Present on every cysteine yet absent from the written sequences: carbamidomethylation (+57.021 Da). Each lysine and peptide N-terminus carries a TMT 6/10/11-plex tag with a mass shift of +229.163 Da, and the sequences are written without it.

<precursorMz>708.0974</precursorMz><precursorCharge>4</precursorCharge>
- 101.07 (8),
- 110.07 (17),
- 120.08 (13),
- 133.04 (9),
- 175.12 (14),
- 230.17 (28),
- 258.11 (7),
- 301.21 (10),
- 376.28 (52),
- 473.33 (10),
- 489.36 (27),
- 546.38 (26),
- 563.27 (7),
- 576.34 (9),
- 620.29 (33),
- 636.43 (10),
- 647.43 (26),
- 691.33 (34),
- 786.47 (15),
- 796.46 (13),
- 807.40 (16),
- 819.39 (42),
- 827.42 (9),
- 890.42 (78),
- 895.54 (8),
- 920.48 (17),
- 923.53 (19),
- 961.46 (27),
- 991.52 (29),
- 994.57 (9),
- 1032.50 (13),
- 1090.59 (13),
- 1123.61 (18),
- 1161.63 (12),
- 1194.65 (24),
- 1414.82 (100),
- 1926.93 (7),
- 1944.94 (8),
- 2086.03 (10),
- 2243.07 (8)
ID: SYLSM(+15.99)VGSCCTSASPTVCFLK
Probability: 0.90
Alternative assignments: none found
Calculated mass: 2828.3623 Da | Precursor mass error: -0.6 ppm | Explained intensity: 19% | Bonds covered: 5 of 20 | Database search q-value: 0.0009 | From protein: Vitamin D-binding protein (GC, P02774) | Protein's organism: Homo sapiens | Neutral mass: 2828.360 Da | Order not shown by the fragments: S1-M5, V6-V17
Peaks accounted for: imm. F 120.08 | imm. C(cam) 133.04 | cleaved tag 230.17 | y1 376.28 | y2 489.36 | y3 636.43 | y4 796.46 | b5 827.42

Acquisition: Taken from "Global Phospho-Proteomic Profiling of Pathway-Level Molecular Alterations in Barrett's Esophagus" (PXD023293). The sample comes from Homo sapiens. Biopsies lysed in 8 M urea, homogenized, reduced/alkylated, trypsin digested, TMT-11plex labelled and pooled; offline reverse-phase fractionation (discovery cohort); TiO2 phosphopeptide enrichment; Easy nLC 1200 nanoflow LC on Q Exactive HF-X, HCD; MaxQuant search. Experimental condition: material: esophageal biopsy; multiplexed: Barrett's esophagus, paired adjacent normal and non-Barrett's control biopsies. Proteins were cut into peptides with trypsin. The mass spectrometer was Q Exactive HF-X. These are deconvoluted peaks, so an ion of higher charge, the precursor included, can appear at its 1+ m/z.